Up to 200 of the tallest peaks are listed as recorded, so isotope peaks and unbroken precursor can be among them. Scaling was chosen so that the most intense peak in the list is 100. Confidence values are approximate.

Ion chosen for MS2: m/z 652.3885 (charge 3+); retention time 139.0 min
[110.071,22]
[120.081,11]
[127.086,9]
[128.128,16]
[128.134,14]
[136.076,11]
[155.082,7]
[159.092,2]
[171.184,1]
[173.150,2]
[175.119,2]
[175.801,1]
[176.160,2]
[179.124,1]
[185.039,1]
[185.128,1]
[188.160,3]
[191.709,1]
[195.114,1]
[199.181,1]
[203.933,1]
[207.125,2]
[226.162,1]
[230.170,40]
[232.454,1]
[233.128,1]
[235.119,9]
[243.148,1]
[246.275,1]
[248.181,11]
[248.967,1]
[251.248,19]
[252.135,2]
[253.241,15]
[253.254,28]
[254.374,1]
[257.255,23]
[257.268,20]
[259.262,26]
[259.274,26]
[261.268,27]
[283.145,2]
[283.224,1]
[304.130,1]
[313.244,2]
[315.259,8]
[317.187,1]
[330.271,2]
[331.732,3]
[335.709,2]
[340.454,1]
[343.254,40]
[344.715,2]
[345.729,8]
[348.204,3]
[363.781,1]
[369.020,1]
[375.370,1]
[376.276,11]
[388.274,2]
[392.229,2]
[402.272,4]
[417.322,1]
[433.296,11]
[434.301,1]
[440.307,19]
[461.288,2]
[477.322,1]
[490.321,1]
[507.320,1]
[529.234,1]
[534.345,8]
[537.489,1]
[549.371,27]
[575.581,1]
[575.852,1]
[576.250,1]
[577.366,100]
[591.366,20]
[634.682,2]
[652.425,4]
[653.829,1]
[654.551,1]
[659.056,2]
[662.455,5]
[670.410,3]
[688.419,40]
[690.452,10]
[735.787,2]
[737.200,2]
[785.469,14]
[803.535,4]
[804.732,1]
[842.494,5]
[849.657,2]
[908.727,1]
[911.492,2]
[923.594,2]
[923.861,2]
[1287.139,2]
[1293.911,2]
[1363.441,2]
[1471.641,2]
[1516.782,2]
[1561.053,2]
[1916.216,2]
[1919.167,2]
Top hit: [TMT6plex]-LPHLLFYGPPGTGK[TMT6plex] 0.99
PTMs: a TMT 6/10/11-plex tag on the N-terminus and a TMT 6/10/11-plex tag on K14
Chemical formula: C89[13C]8H149N19[15N]2O21
Precursor error: -0.5 ppm
Explained intensity: 63%
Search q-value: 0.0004
Protein match: Replication factor C subunit 3/5 (MGAL_10B072832, A0A8B6FGW8)
Species: Mytilus galloprovincialis
Measured neutral mass: 1954.144 Da
Residues whose order the peaks leave open: F6-Y7
Fragment matches:
y1: 376.276
y2: 433.296
y3: 534.345
y4: 591.366
y5: 688.419
y5 2+: 344.715
y6: 785.469
y7: 842.494
b1: 343.254
b2: 440.307
b3: 577.366
b4: 690.452
b4 2+: 345.729
b5: 803.535
b5 2+: 402.272
y5-H2O: 670.410
y5-H2O 2+: 335.709
a1: 315.259
a3: 549.371
a4: 662.455
int GP-CO: 127.086
int GP: 155.082
int PP: 195.114
int PH-CO: 207.125
int PH: 235.119
int GPP: 252.135
int PHL: 348.204
int PHLL: 461.288
Imm-H: 110.071
Imm-F: 120.081
Imm-Y: 136.076
tag ion: 230.170
reporter ion: 128.128
reporter ion: 128.134
y2 isotope: 434.301

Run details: Source organism: Mytilus galloprovincialis. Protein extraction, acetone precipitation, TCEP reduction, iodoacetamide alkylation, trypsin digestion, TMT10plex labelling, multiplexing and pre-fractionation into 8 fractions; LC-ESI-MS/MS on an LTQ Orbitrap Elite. Sample conditions: material: oocytes; multiplexed conditions: seawater control, DMSO 1.5 M, ethylene glycol 1.5 M, each cryoprotectant with flash freezing or monitored slow freezing; fraction: 8. Digestion was done with trypsin. The measurements were made on LTQ Orbitrap Elite.